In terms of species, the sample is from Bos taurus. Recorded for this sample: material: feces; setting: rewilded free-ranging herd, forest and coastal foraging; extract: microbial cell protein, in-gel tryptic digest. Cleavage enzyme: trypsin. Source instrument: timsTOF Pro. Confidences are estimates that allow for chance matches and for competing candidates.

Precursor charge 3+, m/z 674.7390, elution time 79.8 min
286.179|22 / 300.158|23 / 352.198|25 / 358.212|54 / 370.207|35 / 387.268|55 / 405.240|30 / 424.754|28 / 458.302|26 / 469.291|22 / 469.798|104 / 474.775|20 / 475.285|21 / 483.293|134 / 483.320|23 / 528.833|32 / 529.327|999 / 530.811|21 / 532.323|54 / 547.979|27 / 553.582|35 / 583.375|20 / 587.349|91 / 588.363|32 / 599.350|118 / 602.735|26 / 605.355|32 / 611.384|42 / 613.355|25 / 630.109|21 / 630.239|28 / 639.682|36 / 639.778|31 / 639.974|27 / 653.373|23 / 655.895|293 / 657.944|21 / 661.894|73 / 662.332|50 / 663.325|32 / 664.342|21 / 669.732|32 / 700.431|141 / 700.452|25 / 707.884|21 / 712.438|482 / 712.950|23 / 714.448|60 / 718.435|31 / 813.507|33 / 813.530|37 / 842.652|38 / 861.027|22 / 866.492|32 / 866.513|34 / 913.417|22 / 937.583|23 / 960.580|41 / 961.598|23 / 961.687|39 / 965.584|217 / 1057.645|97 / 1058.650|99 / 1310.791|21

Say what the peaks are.
387.268: y3+ +LVR
458.302: y4+ +A
587.349: y5+ +Q[Deamidated]
700.431: y6+ +L
813.530: y7+ +L
960.580: y8+ +F
1057.645: y9+ +P
529.327: y9++
1310.791: y12+ +PGV
655.895: y12++
358.212: b3+ +TKQ
599.350: b5+ +QL
712.438: b6+ +I
405.240: b7++ +P
866.513: b8+ +G
965.584: b9+ +V
483.293: b9++
605.355: b11++ +PF
661.894: b12++ +L
718.435: b13++ +L
424.754: b8-H2O++
474.775: b9-NH3++
653.373: b12-NH3++
937.583: a9+
370.207: int(QQL)
1058.650: y9+ isotope

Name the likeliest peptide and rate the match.
TKQQLIPGVPFLLQ[Deamidated]ALVR
How sure: almost certain, 99%

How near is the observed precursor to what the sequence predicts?
The expected m/z is 674.7419, making the error -4.2 ppm.